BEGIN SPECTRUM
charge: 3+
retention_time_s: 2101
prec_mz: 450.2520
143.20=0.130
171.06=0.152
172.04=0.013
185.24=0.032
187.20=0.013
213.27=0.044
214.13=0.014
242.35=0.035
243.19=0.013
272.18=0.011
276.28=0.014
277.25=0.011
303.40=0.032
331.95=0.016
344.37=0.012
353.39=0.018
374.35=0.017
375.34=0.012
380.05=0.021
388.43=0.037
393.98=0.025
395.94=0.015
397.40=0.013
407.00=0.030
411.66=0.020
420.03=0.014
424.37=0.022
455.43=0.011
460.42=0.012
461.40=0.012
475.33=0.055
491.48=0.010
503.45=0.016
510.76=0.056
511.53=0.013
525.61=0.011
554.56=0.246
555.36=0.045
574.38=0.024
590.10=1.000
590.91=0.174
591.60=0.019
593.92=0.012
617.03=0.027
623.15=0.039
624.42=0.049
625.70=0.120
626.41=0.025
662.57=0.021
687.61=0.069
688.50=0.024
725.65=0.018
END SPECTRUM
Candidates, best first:
* VAASIMNPYVKR, 99%
PTMs: none
Calculated mass: 1347.7333 Da
Bond coverage: 5 of 11
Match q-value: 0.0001
Residues the ladder does not order: S4-N7, P8-V10, K11-R12
What each peak is: 143.20 a2, 171.06 b2, 242.35 b3, 303.40 y2, 424.37 b5-18, 554.56 y9^2, 590.10 y10^2, 625.70 y11^2, 662.57 y5, 687.61 b7, 688.50 b7+i

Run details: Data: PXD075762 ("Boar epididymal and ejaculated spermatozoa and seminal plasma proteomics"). The sample was obtained from Sus scrofa domesticus. Experimental condition: strain: Pietrain; material: epididymal spermatozoa; health: mature fertile; fraction: gel band 14; extract: SDS extraction, SDS-PAGE in-gel tryptic digest. The enzyme used for digestion was trypsin. The instrument was LTQ Orbitrap Velos, and the fragmentation method was CID. Fragment m/z values are accurate only to about 0.5.